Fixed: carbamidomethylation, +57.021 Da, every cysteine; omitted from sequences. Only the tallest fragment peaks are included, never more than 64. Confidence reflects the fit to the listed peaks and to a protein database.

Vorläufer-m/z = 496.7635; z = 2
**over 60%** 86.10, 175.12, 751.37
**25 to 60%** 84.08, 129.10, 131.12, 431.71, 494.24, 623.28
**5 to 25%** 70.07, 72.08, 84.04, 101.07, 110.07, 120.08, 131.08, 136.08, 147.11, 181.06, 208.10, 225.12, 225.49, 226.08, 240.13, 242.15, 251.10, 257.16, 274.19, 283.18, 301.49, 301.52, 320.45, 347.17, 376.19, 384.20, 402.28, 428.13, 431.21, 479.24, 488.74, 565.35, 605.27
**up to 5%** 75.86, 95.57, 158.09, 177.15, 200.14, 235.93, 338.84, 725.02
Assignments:
ion	m/z
y1 +R	175.12
y3 +GD	347.17
y4 +F	494.24
y5 +E	623.28
y6 +K	751.37
y6(2+)	376.19
b2 +LQ	242.15
y1-NH3	158.09
y5-H2O	605.27
y7-H2O(2+)	431.21
y7-NH3(2+)	431.71
b2-NH3	225.12
int. QK	257.16
imm(E-H2O)	84.04
imm(K-NH3)	84.08
imm(L/I)	86.10
imm(Q)	101.07
imm(F)	120.08
Suggested sequence: LQKEFGDR, confident, 99%
Calculated monoisotopic mass: 991.5087 Da
Matched intensity: 56%
Cleavages seen: 5 of 7
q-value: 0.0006
Protein's organism: Streptomyces peucetius
Residues the ladder does not order: L1-Q2, G6-D7

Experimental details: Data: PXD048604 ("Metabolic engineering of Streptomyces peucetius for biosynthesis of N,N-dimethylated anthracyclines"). Material from Streptomyces peucetius subsp. caesius was analysed. Proteolysis was carried out with trypsin. Fragmentation was carried out by HCD, with Q Exactive HF as the instrument.